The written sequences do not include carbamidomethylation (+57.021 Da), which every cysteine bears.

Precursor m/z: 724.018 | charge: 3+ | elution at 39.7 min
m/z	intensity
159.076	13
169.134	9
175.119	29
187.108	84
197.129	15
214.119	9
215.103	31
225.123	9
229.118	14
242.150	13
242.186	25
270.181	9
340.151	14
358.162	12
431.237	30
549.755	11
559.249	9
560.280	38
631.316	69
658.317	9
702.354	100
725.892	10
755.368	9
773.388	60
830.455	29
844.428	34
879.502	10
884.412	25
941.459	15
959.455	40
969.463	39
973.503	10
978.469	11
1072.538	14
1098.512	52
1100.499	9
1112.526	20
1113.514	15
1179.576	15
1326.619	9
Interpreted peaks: 159.076 = internal-SA; 169.134 = internal-PV-CO; 175.119 = y1; 187.108 = a2; 197.129 = internal-PV; 214.119 = internal-AAA; 215.103 = b2; 229.118 = internal-VE; 340.151 = internal-EID-H2O; 358.162 = internal-EID; 431.237 = y4; 549.755 = b10++; 560.280 = y5; 631.316 = y6; 658.317 = b6; 702.354 = y7; 773.388 = y8; 844.428 = y9; 959.455 = y10; 969.463 = b9; 978.469 = y19++; 1072.538 = y11; 1098.512 = b10; 1326.619 = b12
Plausible peptides:
1) DVSAERDPVEIDAAAAENAAR	high
Modified residues: none; Elemental formula: C88H144N28O36; Calculated monoisotopic mass: 2169.0298 Da; Bonds covered: 12 of 20; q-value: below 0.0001; Order not fixed by the main ion series: D1-V2, S3-R6, D7-V9, N18-A20

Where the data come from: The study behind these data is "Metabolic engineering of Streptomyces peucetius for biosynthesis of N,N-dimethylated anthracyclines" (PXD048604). The sample under study is from Streptomyces peucetius subsp. caesius. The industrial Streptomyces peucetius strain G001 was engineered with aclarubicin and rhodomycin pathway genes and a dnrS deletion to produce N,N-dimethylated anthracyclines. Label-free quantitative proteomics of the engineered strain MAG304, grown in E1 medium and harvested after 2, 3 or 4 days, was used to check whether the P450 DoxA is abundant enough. Enzyme: trypsin. The mass spectrometer used was Q Exactive HF, with HCD as the fragmentation method.